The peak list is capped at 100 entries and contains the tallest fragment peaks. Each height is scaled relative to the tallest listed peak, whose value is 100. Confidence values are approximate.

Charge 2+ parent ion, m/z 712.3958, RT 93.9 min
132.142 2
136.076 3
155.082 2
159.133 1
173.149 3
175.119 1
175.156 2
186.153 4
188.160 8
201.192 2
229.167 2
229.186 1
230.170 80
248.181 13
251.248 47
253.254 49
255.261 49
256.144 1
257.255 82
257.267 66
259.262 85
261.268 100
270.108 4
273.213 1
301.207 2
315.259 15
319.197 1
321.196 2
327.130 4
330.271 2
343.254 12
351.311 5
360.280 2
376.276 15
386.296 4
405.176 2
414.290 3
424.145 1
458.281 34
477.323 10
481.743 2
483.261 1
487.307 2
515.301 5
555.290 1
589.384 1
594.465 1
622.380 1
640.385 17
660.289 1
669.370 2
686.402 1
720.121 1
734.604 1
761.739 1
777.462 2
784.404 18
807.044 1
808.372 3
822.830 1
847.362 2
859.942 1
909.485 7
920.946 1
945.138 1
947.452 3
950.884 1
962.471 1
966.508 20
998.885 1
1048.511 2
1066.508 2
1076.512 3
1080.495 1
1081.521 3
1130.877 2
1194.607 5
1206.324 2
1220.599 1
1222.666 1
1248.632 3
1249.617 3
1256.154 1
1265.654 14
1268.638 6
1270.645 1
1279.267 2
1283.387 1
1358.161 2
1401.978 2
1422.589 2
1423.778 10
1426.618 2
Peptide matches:
1) (tmt)-LDGPGDYTK(tmt) | 99%
Chemical formula: C58[13C]8H104N12[15N]2O20
Calculated mass: 1422.7760 Da
Error: +0.7 ppm
Source protein: Metallo-beta-lactamase domain-containing protein (MGAL_10B050781, A0A8B6EC04)
Residues: 556-564
Observed mass: 1422.777 Da
Fragment assignments:
  136.076 imm. Y
  230.170 whole tag
  315.259 a(1)
  343.254 b(1)
  376.276 y(1)
  458.281 b(2)
  477.323 y(2)
  487.307 a(3)
  515.301 b(3)
  622.380 y(3)-H2O
  640.385 y(3)
  669.370 b(5)
  784.404 b(6)
  909.485 y(6)
  966.508 y(7)
  1048.511 b(8)
  1081.521 y(8)
  1423.778 p

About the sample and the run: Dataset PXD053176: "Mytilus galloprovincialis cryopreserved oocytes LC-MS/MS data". The sample derives from Mytilus galloprovincialis. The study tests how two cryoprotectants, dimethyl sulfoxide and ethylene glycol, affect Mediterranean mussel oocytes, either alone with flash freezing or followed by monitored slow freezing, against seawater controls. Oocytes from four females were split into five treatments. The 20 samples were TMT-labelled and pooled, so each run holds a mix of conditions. Recorded for this sample: material: oocytes; multiplexed conditions: seawater control, DMSO 1.5 M, ethylene glycol 1.5 M, each cryoprotectant with flash freezing or monitored slow freezing; fraction: 4. Digestion was done with trypsin. The data come from LTQ Orbitrap Elite.